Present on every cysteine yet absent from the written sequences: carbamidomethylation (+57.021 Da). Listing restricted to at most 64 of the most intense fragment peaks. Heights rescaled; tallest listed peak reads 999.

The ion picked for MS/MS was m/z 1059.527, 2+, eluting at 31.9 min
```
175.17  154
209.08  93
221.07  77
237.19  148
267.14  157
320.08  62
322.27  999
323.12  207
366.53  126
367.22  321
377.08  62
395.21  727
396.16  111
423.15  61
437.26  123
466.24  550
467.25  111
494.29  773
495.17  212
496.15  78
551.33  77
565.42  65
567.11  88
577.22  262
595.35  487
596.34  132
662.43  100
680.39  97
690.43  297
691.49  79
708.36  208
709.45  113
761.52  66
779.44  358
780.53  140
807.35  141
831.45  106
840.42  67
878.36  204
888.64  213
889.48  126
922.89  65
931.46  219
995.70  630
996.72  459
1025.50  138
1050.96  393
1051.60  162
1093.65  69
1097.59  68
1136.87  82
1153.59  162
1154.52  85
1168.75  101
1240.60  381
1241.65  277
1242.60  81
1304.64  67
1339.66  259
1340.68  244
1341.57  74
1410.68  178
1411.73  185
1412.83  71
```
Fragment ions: {"175.17": "y1 +R", "322.27": "y2 +F", "437.26": "y3 +D", "831.45": "y7", "888.64": "y8 +G", "1025.50": "y9 +H", "1153.59": "y11 +GA", "1240.60": "y12 +S", "1339.66": "y13 +V", "1410.68": "y14 +A", "995.70": "y19^2", "395.21": "b4", "494.29": "b5 +V", "595.35": "b6 +T", "708.36": "b7 +I", "779.44": "b8 +A", "878.36": "b9 +V", "1093.65": "b12 +SGA", "377.08": "b4-H2O", "690.43": "b7-H2O", "761.52": "b8-H2O", "367.22": "a4", "466.24": "a5", "680.39": "a7", "577.22": "b6-H2O or y11^2", "1050.96": "precursor-H2O^2", "396.16": "b4 iso1", "495.17": "b5 iso1", "596.34": "b6 iso1", "691.49": "b7-H2O iso1", "709.45": "b7 iso1", "780.53": "b8 iso1", "889.48": "y8 iso1", "1154.52": "y11 iso1", "1241.65": "y12 iso1", "1340.68": "y13 iso1", "1411.73": "y14 iso1"}
ID: GAEHVTIAVSGAHGGHTVDFR
Match confidence: 0.99
Other candidates: -
Calculated mass: 2117.0402 Da
Share of listed intensity explained: 76%
Cleavages seen: 14 of 20
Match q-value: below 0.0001
Protein: Flavin-containing monooxygenase FMO (MSMEI_1641, I7FGZ2)
Taxon: Mycolicibacterium smegmatis
Order not shown by the fragments: G1-A2, E3-H4, G11-A12, G15-V18

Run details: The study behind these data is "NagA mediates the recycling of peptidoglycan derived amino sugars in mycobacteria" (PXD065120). Source species: Mycolicibacterium smegmatis. Proteins were proteolysed with trypsin. Spectra were acquired on Orbitrap Fusion. Low-resolution MS/MS; allow 0.5 m/z on fragment masses.